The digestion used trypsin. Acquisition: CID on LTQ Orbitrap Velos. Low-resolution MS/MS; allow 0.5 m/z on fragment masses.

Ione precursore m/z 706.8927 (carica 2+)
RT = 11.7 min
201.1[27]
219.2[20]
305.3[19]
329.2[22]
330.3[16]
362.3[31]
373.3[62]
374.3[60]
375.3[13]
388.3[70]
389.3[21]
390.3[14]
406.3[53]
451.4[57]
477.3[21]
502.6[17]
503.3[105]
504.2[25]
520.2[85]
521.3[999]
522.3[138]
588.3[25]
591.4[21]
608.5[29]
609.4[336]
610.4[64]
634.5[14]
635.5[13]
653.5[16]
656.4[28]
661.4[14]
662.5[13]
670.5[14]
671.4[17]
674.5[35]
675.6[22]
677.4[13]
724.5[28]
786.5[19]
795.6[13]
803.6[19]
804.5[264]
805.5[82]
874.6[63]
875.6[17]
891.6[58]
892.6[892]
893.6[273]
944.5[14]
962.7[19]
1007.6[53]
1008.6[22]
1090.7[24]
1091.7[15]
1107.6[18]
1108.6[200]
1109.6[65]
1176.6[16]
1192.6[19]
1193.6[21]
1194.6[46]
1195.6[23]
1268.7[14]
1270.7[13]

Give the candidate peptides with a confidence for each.
- [iTRAQ8plex]-TDPADGTK[iTRAQ8plex] | 99%

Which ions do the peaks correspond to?
406.3 b(1); 451.4 y(1); 503.3 b(2)-H2O; 504.2 b(2)-H2O 13C; 521.3 b(2); 522.3 b(2) 13C; 591.4 y(3)-H2O; 609.4 y(3); 610.4 y(3) 13C; 724.5 y(4); 786.5 b(5)-H2O; 804.5 b(5); 805.5 b(5) 13C; 874.6 y(6)-H2O; 892.6 y(6); 893.6 y(6) 13C; 1007.6 y(7); 1008.6 y(7) 13C

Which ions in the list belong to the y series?
y1, y3, y4, y6 and y7.